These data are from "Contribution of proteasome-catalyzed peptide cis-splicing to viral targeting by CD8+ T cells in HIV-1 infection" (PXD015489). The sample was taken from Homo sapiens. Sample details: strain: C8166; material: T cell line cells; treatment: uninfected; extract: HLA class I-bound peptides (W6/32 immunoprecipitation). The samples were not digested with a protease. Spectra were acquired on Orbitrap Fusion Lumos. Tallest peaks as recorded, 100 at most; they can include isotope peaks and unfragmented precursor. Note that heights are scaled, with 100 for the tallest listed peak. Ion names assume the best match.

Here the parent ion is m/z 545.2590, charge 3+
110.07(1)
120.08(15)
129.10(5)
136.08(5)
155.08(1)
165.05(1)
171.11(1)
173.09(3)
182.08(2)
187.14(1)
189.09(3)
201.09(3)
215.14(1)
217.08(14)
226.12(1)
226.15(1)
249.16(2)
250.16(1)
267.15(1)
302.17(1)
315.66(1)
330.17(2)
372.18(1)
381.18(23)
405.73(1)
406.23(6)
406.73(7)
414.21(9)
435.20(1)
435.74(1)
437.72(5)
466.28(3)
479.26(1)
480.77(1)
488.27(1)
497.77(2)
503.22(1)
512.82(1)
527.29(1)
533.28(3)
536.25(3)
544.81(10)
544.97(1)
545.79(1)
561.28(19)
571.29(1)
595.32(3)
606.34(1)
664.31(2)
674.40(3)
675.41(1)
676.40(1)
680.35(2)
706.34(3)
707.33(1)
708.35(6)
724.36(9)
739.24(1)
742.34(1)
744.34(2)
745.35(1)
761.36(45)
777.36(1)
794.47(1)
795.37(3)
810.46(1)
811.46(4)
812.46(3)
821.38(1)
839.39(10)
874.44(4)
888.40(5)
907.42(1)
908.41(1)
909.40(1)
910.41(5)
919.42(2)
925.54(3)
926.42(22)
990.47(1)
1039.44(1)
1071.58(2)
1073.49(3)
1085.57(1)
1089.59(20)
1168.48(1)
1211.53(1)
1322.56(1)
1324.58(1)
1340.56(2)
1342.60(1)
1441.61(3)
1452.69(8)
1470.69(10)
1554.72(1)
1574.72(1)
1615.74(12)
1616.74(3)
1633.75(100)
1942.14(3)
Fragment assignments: imm. F at 120.08; imm. Y at 136.08; y1 at 182.08; b3 at 414.21; y3 at 466.28; a4 at 533.28; b4 at 561.28; y4 at 595.32; a5 at 680.35; y5-18 at 706.34; b5 at 708.35; y5 at 724.36; b6-18 at 777.36; b6 at 795.37; y6-18 at 821.38; y6 at 839.39; y7-18 at 908.41; b7 at 910.41; y7 at 926.42; b8 at 1039.44; y8 at 1073.49; b9 at 1168.48; b10 at 1324.58; b11 at 1452.69; precursor at 1633.75
Possible sequences:
1) REQFFSDEERKY (99%)
Molecular formula: C72H104N20O24
Calculated monoisotopic mass: 1632.7532 Da
Mass error: +1.2 ppm
Backbone bonds with an ion: 9 of 11
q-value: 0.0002
Source protein: Mis18-binding protein 1 (MIS18BP1, Q6P0N0)
Precursor neutral mass: 1632.755 Da
Stretches of unproven order: R1-Q3